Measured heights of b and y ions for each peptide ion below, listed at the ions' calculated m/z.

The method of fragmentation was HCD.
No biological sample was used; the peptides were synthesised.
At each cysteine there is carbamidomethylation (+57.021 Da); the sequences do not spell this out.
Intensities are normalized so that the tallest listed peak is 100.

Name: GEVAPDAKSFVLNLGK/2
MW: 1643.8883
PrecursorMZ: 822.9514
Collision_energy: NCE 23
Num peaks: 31
147.113 7 y1
187.071 8 b2
204.134 17 y2
286.140 41 b3
317.218 9 y3
357.177 30 b4
431.261 11 y4
454.230 1 b5
538.827 1 y10^2
544.345 8 y5
569.257 4 b6
640.294 7 b7
643.414 2 y6
644.867 100 y12^2
664.846 6 b13^2
680.385 42 y13^2
721.388 7 b14^2
729.919 33 y14^2
749.899 3 b15^2
790.482 4 y7
794.441 12 y15^2
877.514 13 y8
1005.609 8 y9
1076.646 10 y10
1101.557 4 b11
1191.673 2 y11
1214.642 4 b12
1288.726 48 y12
1328.684 4 b13
1359.763 3 y13
1441.769 8 b14

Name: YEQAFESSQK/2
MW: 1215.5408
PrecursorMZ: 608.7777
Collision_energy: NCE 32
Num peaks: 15
147.113 12 y1
275.171 12 y2
293.113 66 b2
362.203 28 y3
363.177 5 y6^2
421.172 29 b3
449.235 66 y4
462.725 2 y8^2
492.209 11 b4
578.278 49 y5
639.277 2 b5
725.346 80 y6
796.384 100 y7
924.442 74 y8
1053.485 25 y9

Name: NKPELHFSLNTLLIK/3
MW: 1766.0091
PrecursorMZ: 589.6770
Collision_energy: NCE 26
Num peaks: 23
147.113 5 y1
243.145 8 b2
260.197 5 y2
360.195 11 b6^2
373.281 2 y3
433.730 4 b7^2
469.241 3 b4
477.246 5 b8^2
524.824 1 y9^2
582.325 3 b5
593.353 4 y10^2
641.333 5 b11^2
649.895 8 y11^2
697.875 7 b12^2
701.456 3 y6
714.417 2 y12^2
719.383 3 b6
754.417 9 b13^2
762.943 100 y13^2
814.540 4 y7
901.572 11 y8
1048.640 10 y9
1185.699 1 y10

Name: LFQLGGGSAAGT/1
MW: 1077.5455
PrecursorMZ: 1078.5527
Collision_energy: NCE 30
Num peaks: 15
261.160 25 b2
319.161 4 y4
389.218 100 b3
502.302 13 b4
520.236 7 y7
559.324 7 b5
577.258 18 y8
616.345 8 b6
673.367 8 b7
690.342 19 y9
760.399 15 b8
818.400 7 y10
831.436 12 b9
902.473 8 b10
959.495 6 b11

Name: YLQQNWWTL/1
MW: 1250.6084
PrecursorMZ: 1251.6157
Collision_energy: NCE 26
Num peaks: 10
405.213 15 b3
419.229 9 y3
533.272 17 b4
647.315 37 b5
719.351 13 y5
833.394 100 b6
847.410 9 y6
975.468 16 y7
1019.473 52 b7
1120.521 25 b8

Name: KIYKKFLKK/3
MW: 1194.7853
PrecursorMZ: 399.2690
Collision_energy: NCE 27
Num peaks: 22
147.113 24 y1
242.186 6 b2
268.184 6 y4^2
275.208 9 y2
331.223 11 b5^2
332.231 12 y5^2
388.292 4 y3
396.279 5 y6^2
404.758 5 b6^2
405.250 8 b3
461.300 8 b7^2
477.810 55 y7^2
525.347 38 b8^2
533.345 12 b4
534.352 100 y8^2
535.360 49 y4
661.440 2 b5
663.455 15 y5
791.550 11 y6
808.508 6 b6
921.592 9 b7
954.614 3 y7

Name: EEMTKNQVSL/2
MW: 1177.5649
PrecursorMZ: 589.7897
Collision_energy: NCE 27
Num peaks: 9
132.102 21 y1
219.134 100 y2
259.092 25 b2
431.192 17 b7^2
688.399 12 y6
789.446 12 y7
861.377 17 b7
920.487 33 y8
960.445 33 b8

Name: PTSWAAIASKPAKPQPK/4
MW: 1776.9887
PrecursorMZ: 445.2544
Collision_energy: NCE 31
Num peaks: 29
147.113 11 y1
199.108 9 b2
235.142 5 y4^2
244.166 34 y2
286.140 8 b3
351.213 4 y10^3
383.235 27 y7^2
388.908 9 y11^3
412.587 2 y12^3
437.247 2 b13^3
447.282 13 y8^2
469.277 29 y4
472.219 10 b4
490.798 18 y9^2
526.317 100 y10^2
543.256 27 b5
582.859 40 y11^2
597.372 4 y5
614.293 25 b6
618.377 23 y12^2
653.896 13 y13^2
668.409 5 y6
727.377 1 b7
746.935 3 y14^2
765.462 72 y7
790.451 1 y15^2
893.557 2 y8
980.589 4 y9
1051.626 2 y10

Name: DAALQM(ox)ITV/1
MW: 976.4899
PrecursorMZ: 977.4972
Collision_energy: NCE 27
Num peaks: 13
187.071 3 b2
219.134 3 y2
258.108 30 b3
332.218 2 y3
371.193 23 b4
479.253 23 y4
499.251 22 b5
607.312 20 y5
646.286 100 b6
720.396 8 y6
759.371 60 b7
791.433 3 y7
860.418 19 b8

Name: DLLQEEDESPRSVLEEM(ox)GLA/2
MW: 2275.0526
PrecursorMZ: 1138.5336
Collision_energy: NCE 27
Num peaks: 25
203.139 12 y2
229.118 97 b2
260.160 10 y3
342.202 85 b3
407.196 30 y4
470.261 39 b4
536.238 36 y5
599.304 49 b5
665.281 26 y6
728.346 33 b6
778.365 24 y7
806.397 17 b14^2
843.373 25 b7
935.439 26 b16^2
967.936 43 y17^2
972.416 30 b8
1008.957 22 b17^2
1037.468 44 b18^2
1059.448 40 b9
1094.010 26 b19^2
1120.567 46 y10
1217.620 100 y11
1304.651 43 y12
1498.702 20 b13
1611.786 15 b14

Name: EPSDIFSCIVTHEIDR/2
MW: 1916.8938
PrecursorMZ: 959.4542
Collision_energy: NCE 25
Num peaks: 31
175.119 29 y1
290.146 12 y2
403.230 16 y3
429.162 12 b4
532.273 26 y4
542.246 28 b5
615.301 10 y10^2
669.331 34 y5
688.835 24 y11^2
689.314 25 b6
745.377 50 y12^2
758.343 11 b13^2
770.379 72 y6
776.346 10 b7
802.891 15 y13^2
846.406 40 y14^2
869.448 43 y7
894.933 100 y15^2
936.377 8 b8
982.532 23 y8
1049.461 11 b9
1142.562 28 y9
1148.529 14 b10
1229.594 59 y10
1249.577 5 b11
1376.663 63 y11
1386.636 6 b12
1489.747 6 y12
1515.678 4 b13
1691.806 3 y14
1743.789 7 b15

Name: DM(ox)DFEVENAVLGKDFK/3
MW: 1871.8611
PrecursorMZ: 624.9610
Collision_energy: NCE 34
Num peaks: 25
147.113 67 y1
263.070 64 b2
294.181 80 y2
354.208 6 y6^2
378.097 63 b3
403.742 5 y7^2
409.208 23 y3
496.282 5 y9^2
525.165 10 b4
537.303 10 y4
560.803 11 y10^2
594.325 75 y5
610.338 27 y11^2
654.208 15 b5
674.859 21 y12^2
707.409 100 y6
748.393 24 y13^2
753.276 9 b6
805.907 21 y14^2
806.477 49 y7
877.514 22 y8
882.319 8 b7
991.557 24 y9
1120.600 26 y10
1219.668 10 y11

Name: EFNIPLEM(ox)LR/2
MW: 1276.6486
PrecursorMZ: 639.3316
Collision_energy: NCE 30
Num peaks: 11
175.119 3 y1
277.118 12 b2
387.713 10 y6^2
391.161 33 b3
435.238 2 y3
504.245 4 b4
564.281 3 y4
677.365 4 y5
774.418 100 y6
887.502 5 y7
1001.545 7 y8

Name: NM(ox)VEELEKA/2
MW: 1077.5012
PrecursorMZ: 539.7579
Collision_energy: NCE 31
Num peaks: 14
218.150 57 y2
262.086 100 b2
347.193 24 y3
361.154 17 b3
460.277 19 y4
482.736 6 y8^2
490.197 6 b4
589.319 29 y5
619.239 12 b5
718.362 98 y6
732.323 4 b6
817.430 92 y7
861.366 3 b7
964.466 3 y8